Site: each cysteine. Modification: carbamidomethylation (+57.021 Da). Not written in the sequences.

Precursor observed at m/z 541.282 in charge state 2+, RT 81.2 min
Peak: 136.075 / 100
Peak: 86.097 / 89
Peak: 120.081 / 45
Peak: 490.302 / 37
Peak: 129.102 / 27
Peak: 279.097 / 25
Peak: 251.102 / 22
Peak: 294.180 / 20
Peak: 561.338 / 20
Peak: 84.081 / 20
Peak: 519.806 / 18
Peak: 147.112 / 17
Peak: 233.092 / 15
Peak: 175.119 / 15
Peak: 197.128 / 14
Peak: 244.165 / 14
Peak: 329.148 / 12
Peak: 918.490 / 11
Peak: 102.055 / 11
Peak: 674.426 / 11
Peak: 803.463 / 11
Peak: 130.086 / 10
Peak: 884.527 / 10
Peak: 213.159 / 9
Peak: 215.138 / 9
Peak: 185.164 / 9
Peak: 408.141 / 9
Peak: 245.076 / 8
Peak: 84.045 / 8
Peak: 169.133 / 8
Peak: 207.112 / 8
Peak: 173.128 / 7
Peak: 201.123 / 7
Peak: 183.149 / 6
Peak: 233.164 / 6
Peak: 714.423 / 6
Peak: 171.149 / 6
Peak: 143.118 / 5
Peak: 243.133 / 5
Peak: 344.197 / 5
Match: YN[+0.9840]ELAPVFK
Reliability: very high
Modifications: deamidation on N2
Monoisotopic mass: 1080.5492 Da
Matched intensity: 78%
Cleavages seen: 7 of 8
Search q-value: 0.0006
Observed mass: 1080.549 Da
Peaks accounted for:
- 84.045: imm. E-H2O
- 84.081: imm. K-NH3
- 86.097: imm. L/I
- 102.055: imm. E
- 120.081: imm. F
- 129.102: y1-H2O
- 130.086: y1-NH3
- 136.075: imm. Y
- 147.112: y1
- 169.133: int(PV-CO)
- 197.128: int(PV)
- 215.138: int(EL-CO)
- 243.133: int(EL)
- 245.076: int(N[+0.9840]E)
- 251.102: a2
- 279.097: b2
- 294.180: y2
- 344.197: int(PVF)
- 408.141: b3
- 490.302: y4
- 561.338: y5
- 674.426: y6
- 803.463: y7
- 918.490: y8

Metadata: The proteins were cleaved with trypsin. The mass spectrometer used was Q Exactive Plus, with HCD as the fragmentation method.